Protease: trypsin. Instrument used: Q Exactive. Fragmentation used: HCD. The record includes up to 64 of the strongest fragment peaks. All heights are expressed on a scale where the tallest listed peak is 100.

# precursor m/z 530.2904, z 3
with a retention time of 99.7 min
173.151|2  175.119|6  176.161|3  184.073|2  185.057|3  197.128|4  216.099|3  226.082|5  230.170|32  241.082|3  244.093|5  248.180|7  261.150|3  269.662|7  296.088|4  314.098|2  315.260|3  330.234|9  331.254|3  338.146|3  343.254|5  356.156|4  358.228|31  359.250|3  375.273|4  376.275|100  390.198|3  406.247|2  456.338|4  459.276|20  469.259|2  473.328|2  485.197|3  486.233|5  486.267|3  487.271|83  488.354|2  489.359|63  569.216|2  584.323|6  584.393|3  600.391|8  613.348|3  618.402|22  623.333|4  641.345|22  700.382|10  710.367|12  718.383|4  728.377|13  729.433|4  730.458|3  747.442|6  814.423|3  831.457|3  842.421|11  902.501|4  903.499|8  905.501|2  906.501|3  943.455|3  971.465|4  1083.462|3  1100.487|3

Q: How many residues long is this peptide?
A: 10 residues long.

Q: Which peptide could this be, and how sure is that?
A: [+229.1629]-QEPGSNEEIK[+229.1629]
Assignment confidence: secure, 99%
Lower-ranked matches: none found

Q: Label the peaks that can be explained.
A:
- 376.275: y1+
- 487.271: b2+
- 489.359: y2+
- 230.170: whole tag
- 358.228: b1+
- 618.402: y3+
- 641.345: b4+
- 459.276: a2+
- 728.377: b5+
- 710.367: b5-H2O+
- 842.421: b6+
- 700.382: a5+
- 330.234: a1+
- 600.391: y3-H2O+
- 747.442: y4+
- 584.323: b3+
- 226.082: NE-H2O internal
- 244.093: NE internal
- 356.156: PGSN internal
- 623.333: b4-H2O+
- 971.465: b7+
- 729.433: y4-H2O+
- 814.423: a6+
- 485.197: PGSNE internal
- 613.348: a4+
- 359.250: y1-NH3+
- 216.099: NE-CO internal
- 469.259: b2-H2O+

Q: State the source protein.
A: Phospholipid hydroperoxide glutathione peroxidase GPX4 (GPX4, P36969), residues 108 to 117.

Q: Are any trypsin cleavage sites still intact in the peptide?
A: None.

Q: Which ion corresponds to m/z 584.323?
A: Ion: b3+. m/z: 584.323. Corresponds to the first 3 residues (QEP), charge 1+.